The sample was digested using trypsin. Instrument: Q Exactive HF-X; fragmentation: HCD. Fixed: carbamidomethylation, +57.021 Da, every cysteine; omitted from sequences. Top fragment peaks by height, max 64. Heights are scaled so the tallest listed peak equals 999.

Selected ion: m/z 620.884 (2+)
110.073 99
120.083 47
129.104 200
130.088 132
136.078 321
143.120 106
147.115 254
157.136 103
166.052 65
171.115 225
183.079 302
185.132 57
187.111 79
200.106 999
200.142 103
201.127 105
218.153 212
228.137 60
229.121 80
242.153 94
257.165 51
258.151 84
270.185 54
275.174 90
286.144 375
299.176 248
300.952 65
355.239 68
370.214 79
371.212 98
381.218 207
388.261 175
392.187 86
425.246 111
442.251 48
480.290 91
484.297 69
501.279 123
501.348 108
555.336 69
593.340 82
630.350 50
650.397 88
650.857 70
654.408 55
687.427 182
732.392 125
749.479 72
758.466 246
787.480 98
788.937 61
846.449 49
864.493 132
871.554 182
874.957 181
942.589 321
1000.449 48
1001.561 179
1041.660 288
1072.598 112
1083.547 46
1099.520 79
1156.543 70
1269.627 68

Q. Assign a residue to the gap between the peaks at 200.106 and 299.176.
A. The two peaks differ by 99.070; this matches valine (V), residue mass 99.068.

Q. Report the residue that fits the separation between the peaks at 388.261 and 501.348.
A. The two peaks differ by 113.087; this matches leucine or isoleucine (L/I), residue mass 113.084.

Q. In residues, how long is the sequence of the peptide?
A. The peptide has 11 residues.

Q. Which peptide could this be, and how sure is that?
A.
  AQVALAWLLQK (confidence 99%)

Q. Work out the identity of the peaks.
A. 147.115 is y1, 275.174 is y2, 388.261 is y3, 501.348 is y4, 687.427 is y5, 758.466 is y6, 871.554 is y7, 942.589 is y8, 1041.660 is y9, 200.106 is b2, 299.176 is b3, 370.214 is b4, 129.104 is y1-H2O, 130.088 is y1-NH3, 257.165 is y2-H2O, 258.151 is y2-NH3, 183.079 is b2-NH3, 157.136 is int AL-CO, 185.132 is int AL, 200.142 is int QV-CO, 228.137 is int QV, 242.153 is int LQ, 355.239 is int LLQ, 371.212 is int LAW, 442.251 is int ALAW, 484.297 is int LAWL
Probably mixed in: IGDLYDLAHDVGIVYAK, 3+, precursor 621.33. Ions: 171.115 is b2, 218.153 is y2, 286.144 is b3, 381.218 is y3, 480.290 is y4, 650.397 is y6, 864.493 is y8, 1001.561 is y9, 1072.598 is y10, 1269.627 is b12